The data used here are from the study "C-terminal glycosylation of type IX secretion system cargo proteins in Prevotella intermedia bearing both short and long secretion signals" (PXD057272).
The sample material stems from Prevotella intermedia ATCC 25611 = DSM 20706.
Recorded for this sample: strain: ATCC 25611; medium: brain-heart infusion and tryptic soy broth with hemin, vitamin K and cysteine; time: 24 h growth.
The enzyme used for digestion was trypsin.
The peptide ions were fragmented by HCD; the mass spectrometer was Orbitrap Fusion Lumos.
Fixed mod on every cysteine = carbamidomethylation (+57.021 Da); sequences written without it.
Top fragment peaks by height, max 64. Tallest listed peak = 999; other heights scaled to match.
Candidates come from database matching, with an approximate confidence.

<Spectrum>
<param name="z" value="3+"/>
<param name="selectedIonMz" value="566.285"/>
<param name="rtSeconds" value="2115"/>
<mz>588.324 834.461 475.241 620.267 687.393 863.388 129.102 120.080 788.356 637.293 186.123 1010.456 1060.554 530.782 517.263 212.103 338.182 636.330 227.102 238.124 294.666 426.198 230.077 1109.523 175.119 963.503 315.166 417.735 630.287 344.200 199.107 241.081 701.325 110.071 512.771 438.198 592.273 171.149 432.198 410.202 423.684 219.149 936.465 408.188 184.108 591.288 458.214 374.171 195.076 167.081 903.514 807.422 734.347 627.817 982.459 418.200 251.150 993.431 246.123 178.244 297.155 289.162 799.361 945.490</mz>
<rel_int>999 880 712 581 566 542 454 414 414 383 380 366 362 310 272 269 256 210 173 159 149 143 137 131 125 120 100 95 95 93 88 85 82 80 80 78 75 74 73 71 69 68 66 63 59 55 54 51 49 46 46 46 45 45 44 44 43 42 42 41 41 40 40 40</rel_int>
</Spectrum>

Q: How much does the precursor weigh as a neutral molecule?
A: 1695.833 Da. Working: subtract the proton mass 1.00728 from the m/z, then multiply by 3.

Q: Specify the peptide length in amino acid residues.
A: 14 amino acid residues.

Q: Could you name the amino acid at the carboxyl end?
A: It is arginine (R).

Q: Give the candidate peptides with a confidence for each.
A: (-17.03)-QEGKPNPEFVLHYR
Reliability: 0.99

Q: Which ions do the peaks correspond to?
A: y1 (175.119) | y2 (338.182) | y3 (475.241) | y3 2+ (238.124) | y4 (588.324) | y4 2+ (294.666) | y5 (687.393) | y5 2+ (344.200) | y6 (834.461) | y6 2+ (417.735) | y7 (963.503) | y8 (1060.554) | y8 2+ (530.782) | y10 2+ (636.330) | b2 (241.081) | b4 (426.198) | b6 (637.293) | b7 (734.347) | b8 (863.388) | b8 2+ (432.198) | b9 (1010.456) | b10 (1109.523) | y3-NH3 (458.214) | y7-H2O (945.490) | y10-NH3 2+ (627.817) | b4-H2O (408.188) | b6-NH3 (620.267) | b8-NH3 2+ (423.684) | b9-NH3 (993.431) | a9 (982.459) | PN-CO internal (184.108) | GK internal (186.123) | PE-CO internal (199.107) | PN internal (212.103) | PE internal (227.102) | LH internal (251.150) | EGK-H2O internal (297.155) | EGK internal (315.166) | PEF internal (374.171) | PNPE internal (438.198) | imm. H (110.071) | imm. F (120.080)

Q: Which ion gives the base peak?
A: For m/z 588.324, the assignment is y4: the last 4 residues (LHYR), charge 1+.

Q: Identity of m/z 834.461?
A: The signal at m/z 834.461 is annotated y6: the last 6 residues (FVLHYR), charge 1+.